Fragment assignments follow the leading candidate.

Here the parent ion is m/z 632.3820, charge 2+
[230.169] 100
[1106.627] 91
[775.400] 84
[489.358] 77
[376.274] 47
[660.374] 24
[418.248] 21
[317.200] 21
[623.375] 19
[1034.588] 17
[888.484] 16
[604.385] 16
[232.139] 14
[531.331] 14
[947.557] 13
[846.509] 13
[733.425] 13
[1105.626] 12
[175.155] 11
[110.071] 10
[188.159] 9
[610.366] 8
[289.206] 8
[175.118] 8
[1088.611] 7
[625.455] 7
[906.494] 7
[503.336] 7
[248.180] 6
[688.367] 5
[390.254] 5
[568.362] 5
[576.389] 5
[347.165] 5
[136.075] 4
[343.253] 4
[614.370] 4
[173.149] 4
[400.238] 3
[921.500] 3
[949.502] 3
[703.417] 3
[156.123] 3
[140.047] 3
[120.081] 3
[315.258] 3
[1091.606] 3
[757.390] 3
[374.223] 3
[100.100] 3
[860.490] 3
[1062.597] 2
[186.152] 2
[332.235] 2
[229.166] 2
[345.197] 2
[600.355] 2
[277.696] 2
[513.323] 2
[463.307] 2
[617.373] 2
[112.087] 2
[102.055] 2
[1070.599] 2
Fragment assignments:
376.27: y1 +K(+229.16)
489.36: y2 +I
604.39: y3 +D
733.43: y4 +E
846.51: y5 +L
947.56: y6 +T
317.20: b1 +(+229.16)-S
418.25: b2 +T
531.33: b3 +L
660.37: b4 +E
775.40: b5 +D
888.48: b6 +I
400.24: b2-H2O
513.32: b3-H2O
757.39: b5-H2O
289.21: a1
390.25: a2
503.34: a3
860.49: a6
623.38: parent-H2O++
102.06: immonium E
230.17: tag ion
Possible peptides:
#1 (+229.16)-STLEDIK(+229.16) - 85%
#2 (+229.16)-STLEDLK(+229.16) - 15%
Leucine and isoleucine cannot be told apart here.
Mods: a TMT 6/10/11-plex tag on the N-terminus and a TMT 6/10/11-plex tag on K7 | Monoisotopic mass: 1262.7488 Da | Bonds covered: 6 of 6 | Precursor neutral mass: 1262.749 Da | Order taken from the database: none

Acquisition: Source organism: Nematostella vectensis. Sample conditions: material: decellularized mesoglea (extracellular matrix). Proteins were proteolysed with trypsin. Tandem mass spectra were obtained on Q Exactive.